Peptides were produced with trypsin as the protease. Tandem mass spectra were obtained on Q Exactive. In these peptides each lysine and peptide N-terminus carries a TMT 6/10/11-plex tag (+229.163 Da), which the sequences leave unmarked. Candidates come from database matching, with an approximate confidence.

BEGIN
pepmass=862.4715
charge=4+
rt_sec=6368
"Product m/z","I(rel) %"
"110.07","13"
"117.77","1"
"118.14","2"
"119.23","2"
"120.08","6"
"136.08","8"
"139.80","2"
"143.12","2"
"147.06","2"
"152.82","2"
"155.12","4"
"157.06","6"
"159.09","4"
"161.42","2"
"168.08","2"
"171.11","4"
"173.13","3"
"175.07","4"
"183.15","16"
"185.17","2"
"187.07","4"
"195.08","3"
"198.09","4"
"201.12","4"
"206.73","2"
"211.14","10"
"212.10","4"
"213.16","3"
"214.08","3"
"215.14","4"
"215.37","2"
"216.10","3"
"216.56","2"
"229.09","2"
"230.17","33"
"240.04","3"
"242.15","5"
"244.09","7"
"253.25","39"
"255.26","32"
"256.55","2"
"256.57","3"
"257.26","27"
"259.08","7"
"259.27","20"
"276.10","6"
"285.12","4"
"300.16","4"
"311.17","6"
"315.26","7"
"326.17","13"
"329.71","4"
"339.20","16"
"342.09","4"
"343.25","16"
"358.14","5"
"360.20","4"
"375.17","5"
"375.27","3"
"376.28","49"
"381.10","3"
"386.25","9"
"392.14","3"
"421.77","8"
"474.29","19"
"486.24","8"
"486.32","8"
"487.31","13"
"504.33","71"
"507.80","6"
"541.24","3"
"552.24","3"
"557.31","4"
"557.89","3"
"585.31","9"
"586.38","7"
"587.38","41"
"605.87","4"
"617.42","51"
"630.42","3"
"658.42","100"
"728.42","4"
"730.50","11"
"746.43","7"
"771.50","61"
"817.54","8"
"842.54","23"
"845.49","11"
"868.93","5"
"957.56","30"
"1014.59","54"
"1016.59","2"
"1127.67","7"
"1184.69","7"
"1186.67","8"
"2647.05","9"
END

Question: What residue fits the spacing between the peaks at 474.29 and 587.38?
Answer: The residue mass of leucine or isoleucine (L/I) is 113.08, which matches the gap of 113.09.

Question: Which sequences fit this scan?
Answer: IMLAIADGLGSSPIQM(+15.99)VLEDDSQSLLQK (almost certain)

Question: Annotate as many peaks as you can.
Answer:
- 376.28: y1+
- 504.33: y2+
- 617.42: y3+
- 730.50: y4+
- 817.54: y5+
- 343.25: b1+
- 474.29: b2+
- 587.38: b3+
- 658.42: b4+
- 771.50: b5+
- 842.54: b6+
- 957.56: b7+
- 1014.59: b8+
- 1127.67: b9+
- 1184.69: b10+
- 486.32: y2-H2O+
- 487.31: y2-NH3+
- 315.26: a1+
- 630.42: a4+
- 143.12: int GL-CO
- 157.06: int SS-H2O
- 171.11: int GL
- 173.13: int SL-CO
- 175.07: int SS
- 183.15: int PI-CO
- 185.17: int VL-CO
- 187.07: int AD
- 198.09: int SQ-H2O
- 201.12: int SL
- 211.14: int PI
- 213.16: int VL
- 216.10: int SQ
- 242.15: int IQ
- 244.09: int ADG
- 276.10: int QM(+15.99)
- 300.16: int IAD
- 339.20: int PIQ
- 360.20: int M(+15.99)VL
- 375.17: int QM(+15.99)V
- 486.24: int PIQM(+15.99)
- 585.31: int PIQM(+15.99)V
- 230.17: whole tag

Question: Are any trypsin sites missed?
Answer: None.